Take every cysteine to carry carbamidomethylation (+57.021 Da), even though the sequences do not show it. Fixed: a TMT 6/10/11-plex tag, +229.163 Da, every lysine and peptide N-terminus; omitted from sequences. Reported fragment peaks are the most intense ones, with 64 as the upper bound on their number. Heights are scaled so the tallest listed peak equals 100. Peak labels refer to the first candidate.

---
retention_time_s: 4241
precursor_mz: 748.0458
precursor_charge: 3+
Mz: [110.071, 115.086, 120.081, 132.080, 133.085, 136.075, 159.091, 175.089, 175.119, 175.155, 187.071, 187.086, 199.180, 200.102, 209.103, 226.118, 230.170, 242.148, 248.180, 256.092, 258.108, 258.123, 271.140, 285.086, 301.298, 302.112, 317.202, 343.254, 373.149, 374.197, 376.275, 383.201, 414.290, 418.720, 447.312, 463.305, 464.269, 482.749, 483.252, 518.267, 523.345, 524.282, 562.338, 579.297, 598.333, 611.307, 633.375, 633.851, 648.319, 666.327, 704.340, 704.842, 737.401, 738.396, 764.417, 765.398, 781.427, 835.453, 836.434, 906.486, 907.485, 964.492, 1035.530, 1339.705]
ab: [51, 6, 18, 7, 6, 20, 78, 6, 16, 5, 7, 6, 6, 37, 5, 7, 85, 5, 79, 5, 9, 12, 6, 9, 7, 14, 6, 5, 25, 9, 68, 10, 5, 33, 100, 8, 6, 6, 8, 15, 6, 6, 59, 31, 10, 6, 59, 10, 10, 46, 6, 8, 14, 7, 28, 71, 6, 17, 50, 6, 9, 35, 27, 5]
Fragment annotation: 376.28 = y1 +K; 447.31 = y2 +A; 562.34 = y3 +D; 633.38 = y4 +A; 764.42 = y5 +M; 835.45 = y6 +A; 906.49 = y7 +A; 317.20 = b1 +S; 464.27 = b2 +F; 579.30 = b3 +D; 666.33 = b4 +S; 765.40 = b5 +V; 836.43 = b6 +A; 964.49 = b7 +Q; 1035.53 = b8 +A; 374.20 = y5-17^2; 648.32 = b4-18; 737.40 = a5; 187.07 = DA internal; 200.10 = AQ internal; 258.11 = DAA internal; 258.12 = AW internal; 271.14 = AQA internal; 302.11 = WD internal; 373.15 = AWD internal; 120.08 = immonium F; 159.09 = immonium W; 230.17 = intact tag
Putative IDs:
* SFDSVAQAWDAAMADAK, probability 0.99
Chemical formula: C93[13C]8H154N22[15N]2O31S
Calculated mass: 2241.1142 Da
Mass error: +0.6 ppm
Measured neutral mass: 2241.116 Da

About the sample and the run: enzyme=trypsin.